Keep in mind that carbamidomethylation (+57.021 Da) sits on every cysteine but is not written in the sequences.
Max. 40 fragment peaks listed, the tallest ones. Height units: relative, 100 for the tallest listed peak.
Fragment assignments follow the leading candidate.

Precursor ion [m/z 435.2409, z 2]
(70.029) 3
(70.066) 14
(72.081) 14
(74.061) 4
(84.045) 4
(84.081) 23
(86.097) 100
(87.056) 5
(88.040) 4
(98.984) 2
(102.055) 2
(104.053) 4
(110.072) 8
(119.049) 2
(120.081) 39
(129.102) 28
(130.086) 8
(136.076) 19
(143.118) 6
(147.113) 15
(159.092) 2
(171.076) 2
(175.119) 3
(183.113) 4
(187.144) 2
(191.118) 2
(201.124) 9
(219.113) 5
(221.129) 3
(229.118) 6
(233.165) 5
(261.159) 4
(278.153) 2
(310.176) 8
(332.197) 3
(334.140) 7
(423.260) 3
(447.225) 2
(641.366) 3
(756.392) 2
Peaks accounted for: 147.113 [y1 +K], 310.176 [y2 +Y], 423.260 [y3 +L], 641.366 [y5 +AF], 756.392 [y6 +D], 229.118 [b2 +LD], 447.225 [b4 +AF], 129.102 [y1-H2O], 130.086 [y1-NH3], 201.124 [a2], 191.118 [internal AF-CO], 219.113 [internal AF], 233.165 [internal FL-CO], 261.159 [internal FL], 332.197 [internal AFL], 334.140 [internal DAF], 84.081 [immonium K-NH3], 86.097 [immonium L/I], 88.040 [immonium D], 120.081 [immonium F], 136.076 [immonium Y]
Top candidate: LDAFLYK - 99%
Mods: none
Molecular formula: C43H64N8O11
Precursor error: -2.5 ppm
Cleavages seen: 5 of 6
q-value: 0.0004
Protein's organism: Plasmodium falciparum
Observed mass: 868.467 Da
Order taken from the database: A3-F4

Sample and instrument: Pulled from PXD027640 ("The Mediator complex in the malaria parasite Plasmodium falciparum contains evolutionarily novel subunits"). The analysed material came from Plasmodium falciparum 3D7. Conditions of this sample: strain: 3D7; genotype: PfMed31 HA-tagged; treatment: bait: PfMed31-HA. Protease: trypsin. The peptides were measured on Q Exactive.